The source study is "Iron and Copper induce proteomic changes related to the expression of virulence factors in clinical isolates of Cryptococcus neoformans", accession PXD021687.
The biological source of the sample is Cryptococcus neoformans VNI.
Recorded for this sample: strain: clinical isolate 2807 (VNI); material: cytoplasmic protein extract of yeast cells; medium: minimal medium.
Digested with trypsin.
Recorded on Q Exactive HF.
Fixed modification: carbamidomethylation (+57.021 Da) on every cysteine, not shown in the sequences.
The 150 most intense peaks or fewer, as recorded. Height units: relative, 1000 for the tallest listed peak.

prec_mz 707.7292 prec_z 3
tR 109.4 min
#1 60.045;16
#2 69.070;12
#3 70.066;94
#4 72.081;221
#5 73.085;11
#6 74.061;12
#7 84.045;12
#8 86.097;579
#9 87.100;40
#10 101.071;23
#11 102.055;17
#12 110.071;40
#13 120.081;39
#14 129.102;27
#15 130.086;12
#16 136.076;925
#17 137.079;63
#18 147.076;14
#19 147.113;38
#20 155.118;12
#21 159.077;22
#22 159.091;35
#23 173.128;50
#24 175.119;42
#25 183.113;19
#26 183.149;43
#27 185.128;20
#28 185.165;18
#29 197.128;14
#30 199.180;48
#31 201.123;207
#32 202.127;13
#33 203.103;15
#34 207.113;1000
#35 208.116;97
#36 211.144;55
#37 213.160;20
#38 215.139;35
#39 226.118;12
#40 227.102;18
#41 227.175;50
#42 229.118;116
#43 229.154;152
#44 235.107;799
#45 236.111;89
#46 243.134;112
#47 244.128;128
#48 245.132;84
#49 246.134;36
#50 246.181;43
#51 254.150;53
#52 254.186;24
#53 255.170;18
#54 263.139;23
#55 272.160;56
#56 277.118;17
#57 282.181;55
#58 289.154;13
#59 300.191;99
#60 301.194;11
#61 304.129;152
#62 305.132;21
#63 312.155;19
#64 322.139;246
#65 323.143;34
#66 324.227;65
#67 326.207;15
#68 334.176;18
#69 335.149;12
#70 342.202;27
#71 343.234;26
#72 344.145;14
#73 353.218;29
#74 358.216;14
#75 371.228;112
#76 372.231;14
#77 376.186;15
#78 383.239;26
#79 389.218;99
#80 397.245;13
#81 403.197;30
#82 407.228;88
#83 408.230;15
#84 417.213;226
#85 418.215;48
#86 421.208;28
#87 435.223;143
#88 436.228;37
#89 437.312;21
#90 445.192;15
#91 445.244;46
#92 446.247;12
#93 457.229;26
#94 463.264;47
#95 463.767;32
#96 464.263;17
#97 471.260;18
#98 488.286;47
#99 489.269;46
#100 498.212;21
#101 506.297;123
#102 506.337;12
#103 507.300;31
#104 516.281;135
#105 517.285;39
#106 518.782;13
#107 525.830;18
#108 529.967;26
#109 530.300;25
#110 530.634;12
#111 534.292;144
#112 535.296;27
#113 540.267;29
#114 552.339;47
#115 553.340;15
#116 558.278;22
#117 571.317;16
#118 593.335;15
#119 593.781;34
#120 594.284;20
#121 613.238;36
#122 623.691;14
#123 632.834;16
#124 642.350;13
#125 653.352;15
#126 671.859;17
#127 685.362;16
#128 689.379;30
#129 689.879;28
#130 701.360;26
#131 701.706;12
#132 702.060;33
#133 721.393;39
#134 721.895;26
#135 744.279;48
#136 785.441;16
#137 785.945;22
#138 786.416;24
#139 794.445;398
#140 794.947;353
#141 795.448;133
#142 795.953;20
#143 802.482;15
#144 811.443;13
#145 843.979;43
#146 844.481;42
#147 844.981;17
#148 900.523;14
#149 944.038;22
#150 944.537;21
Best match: YASLVPILLDHLTNSTHVK
Reliability: 0.99
Modified residues: none | Monoisotopic mass: 2120.1630 Da | Share of listed intensity explained: 82% | Cleavages seen: 13 of 18 | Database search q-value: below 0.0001 | Protein match: Probable acetate kinase (CNAG_06432, J9W3A6) | Protein's organism: Cryptococcus neoformans | Observed mass: 2120.166 Da | Order not fixed by the main ion series: Y1-A2, P6-I7, L9-D10, H11-L12, S15-T16
Explained peaks:
207.113 → a2
136.076 → imm(Y)
235.107 → b2
86.097 → imm(L/I)
794.445 → y14^2
794.947 → y14^2+i
322.139 → b3
417.213 → b4-18
72.081 → imm(V)
201.123 → int(SL)
304.129 → b3-18
229.154 → y2-17
534.292 → b5
435.223 → b4
516.281 → b5-18
795.448 → y14^2+2i
506.297 → a5
229.118 → int(LD)
371.228 → int(ASLV)
300.191 → int(SLV)
208.116 → a2+i
70.066 → imm(P)
236.111 → b2+i
407.228 → a4
324.227 → int(PIL)
137.079 → imm(Y)+i
272.160 → int(ASL)
211.144 → int(PI)
282.181 → int(SLV-18)
254.150 → int(ASL-18)
173.128 → int(SL-28)
227.175 → int(IL)
199.180 → int(IL-28)
418.215 → b4-18+i
552.339 → int(PILLD)
843.979 → y15^2
246.181 → y2
183.149 → int(PI-28)
844.481 → y15^2+i
110.071 → imm(H)
87.100 → imm(L/I)+i
517.285 → b5-18+i
147.113 → y1
436.228 → b4+i
215.139 → int(LT)
323.143 → b3+i
507.300 → a5+i
689.379 → y12^2
689.879 → y12^2+i
342.202 → int(LLD)
129.102 → y1-18
535.296 → b5+i
383.239 → y3
786.416 → y7
159.077 → int(AS)
785.945 → y14-18^2+i
944.038 → y17^2
437.312 → int(PILL)
305.132 → b3-18+i
944.537 → y17^2+i
213.160 → int(LV)
795.953 → y14^2+3i
183.113 → int(SL-18)
334.176 → y6-18^2
185.165 → int(LV-28)
844.981 → y15^2+2i
571.317 → y5
685.362 → y6
785.441 → y14-18^2
60.045 → imm(S)
632.834 → y11^2
408.230 → a4+i
553.340 → int(PILLD)+i
197.128 → int(VP)
372.231 → int(ASLV)+i
900.523 → y16^2
518.782 → y9^2
397.245 → int(SLVP)
202.127 → int(SL)+i
74.061 → y1^2
130.086 → y1-17
301.194 → int(SLV)+i
73.085 → imm(V)+i